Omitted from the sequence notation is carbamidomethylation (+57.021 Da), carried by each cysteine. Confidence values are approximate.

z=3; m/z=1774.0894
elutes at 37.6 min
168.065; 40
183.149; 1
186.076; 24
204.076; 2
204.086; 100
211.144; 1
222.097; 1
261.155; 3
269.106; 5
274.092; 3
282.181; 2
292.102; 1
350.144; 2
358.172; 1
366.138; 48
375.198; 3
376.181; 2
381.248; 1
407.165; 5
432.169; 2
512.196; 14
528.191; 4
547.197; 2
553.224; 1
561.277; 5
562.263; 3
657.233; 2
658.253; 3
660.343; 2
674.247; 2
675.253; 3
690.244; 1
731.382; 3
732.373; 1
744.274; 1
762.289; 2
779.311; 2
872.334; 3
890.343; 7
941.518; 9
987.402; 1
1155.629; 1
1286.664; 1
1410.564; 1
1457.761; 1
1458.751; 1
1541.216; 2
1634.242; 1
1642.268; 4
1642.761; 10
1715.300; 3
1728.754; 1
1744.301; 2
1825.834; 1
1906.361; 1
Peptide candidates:
#1 MHYDQSQPPYYNVTAMNVPIAVWNGGK plus an N-glycan near 2239 Da; its composition is open, taking the precursor as the M+1 isotope peak [0.90]
Measured neutral mass: 5319.246 Da
Peak assignments:
ion	m/z
HexNAc-2H2O oxonium	168.065
int PI-28	183.149
HexNAc-H2O oxonium	186.076
HexNAc oxonium	204.086
int PI	211.144
y3	261.155
b2	269.106
int PIA	282.181
y4-17	358.172
HexHexNAc oxonium	366.138
y4	375.198
int VPIA	381.248
b3	432.169
HexHexNAcFuc oxonium	512.196
Hex2HexNAc oxonium	528.191
b4	547.197
y5	561.277
y6	660.343
b5	675.253
y7	731.382
b6-18	744.274
b6	762.289
b7-18	872.334
b7	890.343
y9	941.518
b8	987.402
b11	1410.564
y14	1457.761
Y1^2+	1642.268
Y1^2+ M+1	1642.761
Y1+Fuc^2+	1715.300

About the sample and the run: The protein sample was treated with trypsin for digestion. Fragmented by HCD.